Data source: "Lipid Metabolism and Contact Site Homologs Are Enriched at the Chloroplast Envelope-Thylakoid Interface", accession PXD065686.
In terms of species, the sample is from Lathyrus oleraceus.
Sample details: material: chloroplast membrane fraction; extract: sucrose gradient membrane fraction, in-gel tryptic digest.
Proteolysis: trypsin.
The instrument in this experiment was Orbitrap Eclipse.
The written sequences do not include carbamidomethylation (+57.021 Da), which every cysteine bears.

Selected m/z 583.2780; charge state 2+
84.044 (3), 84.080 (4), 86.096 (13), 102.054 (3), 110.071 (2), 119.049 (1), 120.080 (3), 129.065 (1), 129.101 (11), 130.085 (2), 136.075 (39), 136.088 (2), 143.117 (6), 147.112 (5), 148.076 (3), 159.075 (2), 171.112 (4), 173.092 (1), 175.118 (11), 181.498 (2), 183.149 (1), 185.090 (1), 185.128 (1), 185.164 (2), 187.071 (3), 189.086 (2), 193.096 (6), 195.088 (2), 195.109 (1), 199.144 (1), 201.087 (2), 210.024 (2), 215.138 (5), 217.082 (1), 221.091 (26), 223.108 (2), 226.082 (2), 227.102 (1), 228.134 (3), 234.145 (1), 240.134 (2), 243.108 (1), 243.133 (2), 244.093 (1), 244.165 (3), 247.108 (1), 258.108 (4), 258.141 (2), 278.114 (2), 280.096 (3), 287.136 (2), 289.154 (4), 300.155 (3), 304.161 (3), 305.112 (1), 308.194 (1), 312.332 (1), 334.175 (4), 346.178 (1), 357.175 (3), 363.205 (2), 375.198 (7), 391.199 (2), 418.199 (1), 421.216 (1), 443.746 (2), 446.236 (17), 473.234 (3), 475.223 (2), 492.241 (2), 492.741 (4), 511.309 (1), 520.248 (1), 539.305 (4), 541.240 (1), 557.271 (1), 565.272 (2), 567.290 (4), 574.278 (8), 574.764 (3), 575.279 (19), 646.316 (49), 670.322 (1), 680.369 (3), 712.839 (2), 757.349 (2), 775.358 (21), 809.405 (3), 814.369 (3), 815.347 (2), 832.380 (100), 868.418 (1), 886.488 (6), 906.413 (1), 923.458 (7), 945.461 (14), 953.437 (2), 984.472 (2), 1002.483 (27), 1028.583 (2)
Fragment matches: 832.380 = y8 | 646.316 = y6 | 136.075 = immonium Y | 1002.483 = y10 | 221.091 = b2 | 775.358 = y7 | 575.279 = y5 | 446.236 = y4 | 945.461 = y9 | 86.096 = immonium L/I | 175.118 = y1 | 375.198 = y3 | 143.117 = internal-GL-CO | 193.096 = a2 | 171.112 = internal-GL | 334.175 = b3 | 258.108 = internal-GEA | 492.741 = y10-H2O^2 | 473.234 = y9^2 | 102.054 = immonium E | 300.155 = internal-LGE | 357.175 = internal-GLGE | 84.044 = immonium E-H2O | 574.764 = precursor-NH3^2 | 187.071 = internal-GE | 304.161 = y2 | 814.369 = y8-H2O | 228.134 = internal-GLG | 757.349 = y7-H2O | 984.472 = y10-H2O | 201.087 = internal-EA | 159.075 = internal-GE-CO | 363.205 = a4 | 815.347 = y8-NH3 | 287.136 = y2-NH3 | 391.199 = b4 | 557.271 = y5-H2O | 173.092 = internal-EA-CO
Ranking:
* YGLGEAEAAER [99%]
Elemental formula: C49H76N14O19; Calculated monoisotopic mass: 1164.5411 Da; Explained intensity: 74%; Measured neutral mass: 1164.541 Da